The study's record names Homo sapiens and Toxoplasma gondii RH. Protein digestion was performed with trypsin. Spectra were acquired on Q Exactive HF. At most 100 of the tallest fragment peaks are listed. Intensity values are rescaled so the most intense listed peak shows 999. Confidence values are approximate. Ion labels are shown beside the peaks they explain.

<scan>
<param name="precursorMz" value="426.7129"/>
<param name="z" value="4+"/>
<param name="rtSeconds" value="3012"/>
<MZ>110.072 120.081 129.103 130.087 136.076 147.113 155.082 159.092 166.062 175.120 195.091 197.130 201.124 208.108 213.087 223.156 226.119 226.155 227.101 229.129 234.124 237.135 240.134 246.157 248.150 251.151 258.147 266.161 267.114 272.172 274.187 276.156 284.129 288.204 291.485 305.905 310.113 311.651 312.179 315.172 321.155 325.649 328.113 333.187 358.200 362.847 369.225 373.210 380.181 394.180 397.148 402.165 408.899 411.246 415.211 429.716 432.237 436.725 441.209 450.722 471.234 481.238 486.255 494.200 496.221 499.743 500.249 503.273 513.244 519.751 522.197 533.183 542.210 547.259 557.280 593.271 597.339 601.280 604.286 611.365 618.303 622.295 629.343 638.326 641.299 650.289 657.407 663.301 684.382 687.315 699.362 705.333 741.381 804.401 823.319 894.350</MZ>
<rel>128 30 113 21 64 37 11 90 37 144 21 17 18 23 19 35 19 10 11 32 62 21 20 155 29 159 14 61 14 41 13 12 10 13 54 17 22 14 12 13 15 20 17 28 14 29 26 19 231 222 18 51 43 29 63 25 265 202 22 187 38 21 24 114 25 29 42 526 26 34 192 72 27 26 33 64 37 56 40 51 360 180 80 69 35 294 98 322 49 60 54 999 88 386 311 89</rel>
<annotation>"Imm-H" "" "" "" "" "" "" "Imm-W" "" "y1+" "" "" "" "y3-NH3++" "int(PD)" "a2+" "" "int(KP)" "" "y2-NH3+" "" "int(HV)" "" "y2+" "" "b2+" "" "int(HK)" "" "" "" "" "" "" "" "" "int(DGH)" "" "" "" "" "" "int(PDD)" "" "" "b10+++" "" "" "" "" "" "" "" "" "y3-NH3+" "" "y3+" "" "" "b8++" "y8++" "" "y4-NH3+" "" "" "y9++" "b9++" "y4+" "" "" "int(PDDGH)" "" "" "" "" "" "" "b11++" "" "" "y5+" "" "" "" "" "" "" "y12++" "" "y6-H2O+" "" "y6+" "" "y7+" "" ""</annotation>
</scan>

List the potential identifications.
1. LHKPDDGHVSDAWAR [very high]

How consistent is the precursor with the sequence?
With a calculated m/z of 426.7117, the error comes to +2.9 ppm.

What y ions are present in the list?
y1, y2, y3, y4, y5, y6, y7, y8, y9 and y12.